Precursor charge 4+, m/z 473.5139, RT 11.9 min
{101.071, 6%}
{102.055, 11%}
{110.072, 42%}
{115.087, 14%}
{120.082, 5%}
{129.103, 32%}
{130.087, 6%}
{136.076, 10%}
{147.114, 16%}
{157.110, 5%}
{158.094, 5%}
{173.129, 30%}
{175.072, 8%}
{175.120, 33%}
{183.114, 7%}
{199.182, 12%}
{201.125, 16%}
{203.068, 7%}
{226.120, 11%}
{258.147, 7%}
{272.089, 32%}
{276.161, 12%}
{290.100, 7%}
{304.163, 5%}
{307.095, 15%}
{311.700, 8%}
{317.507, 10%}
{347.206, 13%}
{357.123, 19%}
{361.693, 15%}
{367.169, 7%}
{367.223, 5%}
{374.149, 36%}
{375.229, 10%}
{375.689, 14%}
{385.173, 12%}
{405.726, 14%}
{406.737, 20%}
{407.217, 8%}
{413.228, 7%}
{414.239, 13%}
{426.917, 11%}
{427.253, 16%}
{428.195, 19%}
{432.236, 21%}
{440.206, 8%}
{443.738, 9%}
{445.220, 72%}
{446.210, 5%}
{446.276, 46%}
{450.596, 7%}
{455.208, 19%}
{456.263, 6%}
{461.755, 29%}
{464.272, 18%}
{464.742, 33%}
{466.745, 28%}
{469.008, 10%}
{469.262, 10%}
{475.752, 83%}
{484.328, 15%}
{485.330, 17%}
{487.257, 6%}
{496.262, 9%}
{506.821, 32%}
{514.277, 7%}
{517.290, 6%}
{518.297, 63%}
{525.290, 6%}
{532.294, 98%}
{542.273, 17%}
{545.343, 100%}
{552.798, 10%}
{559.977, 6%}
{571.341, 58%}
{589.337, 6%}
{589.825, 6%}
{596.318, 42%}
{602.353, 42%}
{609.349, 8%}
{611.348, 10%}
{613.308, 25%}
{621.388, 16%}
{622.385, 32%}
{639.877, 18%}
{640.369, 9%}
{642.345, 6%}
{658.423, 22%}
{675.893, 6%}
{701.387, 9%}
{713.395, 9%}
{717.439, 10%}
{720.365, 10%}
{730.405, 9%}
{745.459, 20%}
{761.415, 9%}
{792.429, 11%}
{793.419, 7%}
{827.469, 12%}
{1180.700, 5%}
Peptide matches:
1. GRAQEAHEAIRPTSVLR - 0.95
Calculated monoisotopic mass: 1890.0184 Da
Bond coverage: 8 of 16
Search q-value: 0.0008
Protein's organism: Acididesulfobacillus acetoxydans
Observed mass: 1890.026 Da
Matched peaks: 571.34 = y10^2+; 110.07 = imm. H; 175.12 = y1; 506.82 = y9^2+; 613.31 = b6; 639.88 = y11^2+; 542.27 = b5; 427.25 = y11^3+ isotope; 375.69 = b7^2+; 102.06 = imm. E; 426.92 = y11^3+; 469.01 = p-H2O^4+; 469.26 = p-NH3^4+; 440.21 = b8^2+; 407.22 = b11^3+; 514.28 = a5; 450.60 = y12^3+; 793.42 = b15-H2O^2+; 413.23 = b4; 101.07 = imm. Q; 559.98 = y15^3+; 157.11 = y1-H2O; 158.09 = y1-NH3

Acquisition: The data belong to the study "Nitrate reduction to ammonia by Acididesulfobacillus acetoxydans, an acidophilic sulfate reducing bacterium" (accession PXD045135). Sampled organism(s): Acididesulfobacillus acetoxydans. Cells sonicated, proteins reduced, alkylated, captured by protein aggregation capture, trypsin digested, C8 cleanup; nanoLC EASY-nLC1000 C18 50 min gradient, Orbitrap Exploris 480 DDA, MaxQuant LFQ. Sample details: strain: DSM 29876; material: cells; medium: anoxic basal medium with glycerol and yeast extract; time: mid-exponential phase; treatment: nitrate as electron acceptor (20 mM nitrate). Peptides were produced with trypsin as the protease. Fragment spectra were generated by HCD and measured on Orbitrap Exploris 480.